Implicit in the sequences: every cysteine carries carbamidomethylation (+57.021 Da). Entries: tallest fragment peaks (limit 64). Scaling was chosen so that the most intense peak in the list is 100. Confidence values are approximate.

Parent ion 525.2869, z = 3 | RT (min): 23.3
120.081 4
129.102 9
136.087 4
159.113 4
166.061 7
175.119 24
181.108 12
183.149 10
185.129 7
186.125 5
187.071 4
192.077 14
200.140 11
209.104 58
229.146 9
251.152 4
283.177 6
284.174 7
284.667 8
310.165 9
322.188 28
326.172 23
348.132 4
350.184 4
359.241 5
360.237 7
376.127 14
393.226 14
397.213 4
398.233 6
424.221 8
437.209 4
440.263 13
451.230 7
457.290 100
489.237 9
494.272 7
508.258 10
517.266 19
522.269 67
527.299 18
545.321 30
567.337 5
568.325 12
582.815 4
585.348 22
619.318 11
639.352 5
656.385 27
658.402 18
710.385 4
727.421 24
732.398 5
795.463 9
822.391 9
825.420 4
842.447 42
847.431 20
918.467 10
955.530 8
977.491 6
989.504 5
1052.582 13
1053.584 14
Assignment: AHLAEPLDAAQPGKR (confidence 99%)
PTMs: none; Molecular formula: C68H112N22O21; Monoisotopic mass: 1572.8372 Da; Precursor mass error: +1.0 ppm; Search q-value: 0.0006; Taxon: Mus musculus; Measured neutral mass: 1572.839 Da; Cleavage: one end was not made by the enzyme; Stretches of unproven order: A1-H2, G13-K14
Matched peaks: y1 at 175.119, y3 at 360.237, y4 at 457.290, y4²⁺ at 229.146, y5 at 585.348, y6 at 656.385, y7 at 727.421, y8 at 842.447, y9 at 955.530, y10 at 1052.582, b2 at 209.104, b3 at 322.188, b4 at 393.226, b5 at 522.269, b6 at 619.318, b6²⁺ at 310.165, b7 at 732.398, b8 at 847.431, b8²⁺ at 424.221, b9 at 918.467, b10 at 989.504, y4-NH3 at 440.263, y5-NH3 at 568.325, y5-NH3²⁺ at 284.667, y6-NH3 at 639.352, y7-NH3 at 710.385, y8-NH3 at 825.420, y11-NH3²⁺ at 582.815, a2 at 181.108, a5 at 494.272, int(LA) at 185.129, int(GK) at 186.125, int(DA) at 187.071, int(HL) at 251.152, int(PGK) at 283.177, int(PLD) at 326.172, int(HLAE) at 451.230, y10 M+1 at 1053.584

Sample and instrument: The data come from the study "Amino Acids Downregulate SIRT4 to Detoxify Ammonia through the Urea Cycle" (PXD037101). The sample under study is from Mus musculus. Sample conditions: material: liver; extract: carbamyl-lysine peptide immunoenrichment. The protease here was trypsin. For these measurements the instrument was Orbitrap Fusion Lumos and fragmentation was done by HCD.